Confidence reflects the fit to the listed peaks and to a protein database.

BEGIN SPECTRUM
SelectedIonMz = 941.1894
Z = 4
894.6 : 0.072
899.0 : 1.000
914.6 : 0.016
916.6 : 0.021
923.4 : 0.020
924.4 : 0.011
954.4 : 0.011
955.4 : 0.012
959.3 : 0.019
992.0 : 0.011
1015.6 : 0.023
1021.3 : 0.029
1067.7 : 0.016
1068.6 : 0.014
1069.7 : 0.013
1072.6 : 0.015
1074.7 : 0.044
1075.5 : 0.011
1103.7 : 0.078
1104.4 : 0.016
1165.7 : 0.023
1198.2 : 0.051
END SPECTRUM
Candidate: GLPWSC[Carbamidomethyl]SVEDVQNFLSDC[Carbamidomethyl]TIHDGAAGVHFIYTR[Label:13C(6)15N(4)], 0.90
Molecular formula: C159[13C]6H243N41[15N]4O52S2 | Error: +0.2 ppm | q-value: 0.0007 | Taxon: Homo sapiens | Precursor neutral mass: 3760.728 Da | Residues whose order the peaks leave open: G1-P3, W4-S5, S7-R33
Peaks accounted for:
y(27)+++: 1021.3
y(28)+++: 1074.7
y(30)+++: 1165.7

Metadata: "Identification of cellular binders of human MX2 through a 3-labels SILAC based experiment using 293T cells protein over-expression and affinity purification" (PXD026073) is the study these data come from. The sample analysed here came from Homo sapiens. Sample conditions: strain: 293T; material: cell lysate; extract: streptavidin affinity purification. Proteins were subjected to digestion with trypsin. Recorded on LTQ Orbitrap Velos. The fragment scans are low resolution (about ±0.5 m/z).